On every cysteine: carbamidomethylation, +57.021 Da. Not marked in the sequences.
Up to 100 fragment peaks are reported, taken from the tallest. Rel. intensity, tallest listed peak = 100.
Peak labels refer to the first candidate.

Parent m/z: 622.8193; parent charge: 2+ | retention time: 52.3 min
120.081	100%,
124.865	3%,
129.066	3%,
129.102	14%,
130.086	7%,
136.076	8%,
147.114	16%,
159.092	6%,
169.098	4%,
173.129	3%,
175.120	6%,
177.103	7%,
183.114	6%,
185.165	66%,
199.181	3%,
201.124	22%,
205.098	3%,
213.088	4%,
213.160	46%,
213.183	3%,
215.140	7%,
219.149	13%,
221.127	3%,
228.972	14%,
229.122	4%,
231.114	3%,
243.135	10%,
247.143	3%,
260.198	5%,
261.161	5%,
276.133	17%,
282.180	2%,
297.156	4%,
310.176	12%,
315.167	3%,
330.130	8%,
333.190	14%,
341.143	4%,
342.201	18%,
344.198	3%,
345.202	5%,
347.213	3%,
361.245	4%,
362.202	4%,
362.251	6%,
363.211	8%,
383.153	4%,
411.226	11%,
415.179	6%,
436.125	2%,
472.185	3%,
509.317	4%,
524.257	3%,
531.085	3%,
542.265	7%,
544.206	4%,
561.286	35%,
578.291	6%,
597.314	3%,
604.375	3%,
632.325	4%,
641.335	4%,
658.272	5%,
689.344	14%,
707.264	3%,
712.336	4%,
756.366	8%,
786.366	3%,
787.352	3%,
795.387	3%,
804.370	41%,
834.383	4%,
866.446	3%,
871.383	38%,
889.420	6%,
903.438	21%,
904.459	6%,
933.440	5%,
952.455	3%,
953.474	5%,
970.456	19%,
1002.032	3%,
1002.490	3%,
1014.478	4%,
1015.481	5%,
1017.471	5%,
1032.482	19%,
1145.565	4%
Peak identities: 147.114 (y1); 333.190 (y2); 561.286 (y4); 632.325 (y5); 689.344 (y6); 804.370 (y7); 903.438 (y8); 1032.482 (y9); 1145.565 (y10); 213.160 (b2); 342.201 (b3); 129.102 (y1-H2O); 130.086 (y1-NH3); 1014.478 (y9-H2O); 185.165 (a2); 341.143 (internal N(deam)GAP); 415.179 (internal PMW); 159.092 (immonium W); 1015.481 (y9-H2O iso1)
Proposed peptide: VLEVN(deam)GAPMWK
Confidence in the match: 0.99
Mods: deamidation on N5; Chemical formula: C57H89N13O16S; Bonds covered: 9 of 10; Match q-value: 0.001; Precursor neutral mass: 1243.624 Da; Stretches of unproven order: P8-M9

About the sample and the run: The sample: organism: Metallosphaera javensis; material: whole cells; treatment: none (host monoculture). Digestion was done with trypsin. Data were collected with HCD fragmentation on Orbitrap Exploris 480.